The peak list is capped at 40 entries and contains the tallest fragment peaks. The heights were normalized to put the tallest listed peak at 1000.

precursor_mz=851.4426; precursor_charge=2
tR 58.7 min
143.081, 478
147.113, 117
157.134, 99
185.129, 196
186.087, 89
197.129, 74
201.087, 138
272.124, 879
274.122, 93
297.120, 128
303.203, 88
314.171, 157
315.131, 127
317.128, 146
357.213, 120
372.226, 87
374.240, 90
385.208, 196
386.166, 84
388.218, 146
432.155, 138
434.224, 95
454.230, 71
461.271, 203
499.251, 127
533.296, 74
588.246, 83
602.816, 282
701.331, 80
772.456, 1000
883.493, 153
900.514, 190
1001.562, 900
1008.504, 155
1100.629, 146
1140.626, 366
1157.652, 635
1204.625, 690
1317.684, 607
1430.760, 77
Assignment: AAEIC[+57.0215]GVTQPTLSAGVK
Confidence: firm
Modifications: carbamidomethylation on C5; Molecular formula: C72H124N20O25S; Calculated mass: 1700.8767 Da; Intensity explained: 70%; Backbone bonds with an ion: 12 of 16; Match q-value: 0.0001; Order taken from the database: P10-L12, G15-V16
Ions assigned: 147.113 -> y1; 303.203 -> y3; 374.240 -> y4; 461.271 -> y5; 772.456 -> y8; 900.514 -> y9; 1001.562 -> y10; 1100.629 -> y11; 1157.652 -> y12; 1317.684 -> y13; 1430.760 -> y14; 143.081 -> b2; 272.124 -> b3; 385.208 -> b4; 701.331 -> b7; 357.213 -> y4-NH3; 883.493 -> y9-NH3; 1140.626 -> y12-NH3; 201.087 -> internal-AE; 274.122 -> internal-IC[+57.0215]; 317.128 -> internal-C[+57.0215]GV
Looks chimeric with: LAEGQPVTM[+15.9949]QVVDTAK/2 at m/z 851.94, with 185.129 -> b2; 314.171 -> b3; 434.224 -> y4; 499.251 -> b5; 533.296 -> y5; 1008.504 -> y9; 1204.625 -> y11

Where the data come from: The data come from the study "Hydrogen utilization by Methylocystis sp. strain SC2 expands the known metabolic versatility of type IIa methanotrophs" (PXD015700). The specimen is from Methylocystis hydrogenophila. Sample details: strain: SC2; material: cells. Digestion: trypsin. Mass spectrometer used: Q Exactive.